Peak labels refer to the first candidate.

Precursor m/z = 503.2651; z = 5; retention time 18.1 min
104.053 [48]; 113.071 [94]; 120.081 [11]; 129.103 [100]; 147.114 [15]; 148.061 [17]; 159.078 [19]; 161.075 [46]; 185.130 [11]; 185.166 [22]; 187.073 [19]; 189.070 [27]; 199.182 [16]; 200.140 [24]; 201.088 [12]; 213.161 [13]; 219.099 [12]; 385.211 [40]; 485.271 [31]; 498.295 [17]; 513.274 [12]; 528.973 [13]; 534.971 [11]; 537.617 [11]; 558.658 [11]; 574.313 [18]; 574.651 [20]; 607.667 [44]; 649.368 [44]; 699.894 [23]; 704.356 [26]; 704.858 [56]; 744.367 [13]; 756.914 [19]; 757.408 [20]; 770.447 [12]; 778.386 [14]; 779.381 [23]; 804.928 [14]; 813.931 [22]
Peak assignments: 104.053 is Imm-M, 129.103 is y(1)-H2O, 147.114 is y(1), 185.130 is b(2), 385.211 is b(4), 498.295 is b(5), 649.368 is y(12)++, 699.894 is y(13)++, 744.367 is b(7), 756.914 is y(14)++, 804.928 is y(15)-H2O++, 813.931 is y(15)++
Matches: {"LAAEIMDAANNTGGAVKKKEDTHK": "high"}
Mods: none
Chemical formula: C105H178N32O37S
Explained intensity: 36%
Bonds covered: 9 of 23
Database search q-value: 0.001
Order not shown by the fragments: L1-A2, A3-E4, M6-D7, G13-H23

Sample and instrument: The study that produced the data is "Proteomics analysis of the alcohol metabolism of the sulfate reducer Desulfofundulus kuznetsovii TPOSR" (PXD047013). The material is from Desulfofundulus sp. TPOSR. Sample details: strain: TPOSR (DSM 110707); genome: GCF_011393055.1; material: cells; treatment: lactate (20 mM) as electron donor; time: mid-exponential phase. Protease for the digest: trypsin. Instrument = Orbitrap Exploris 480; fragmentation = HCD.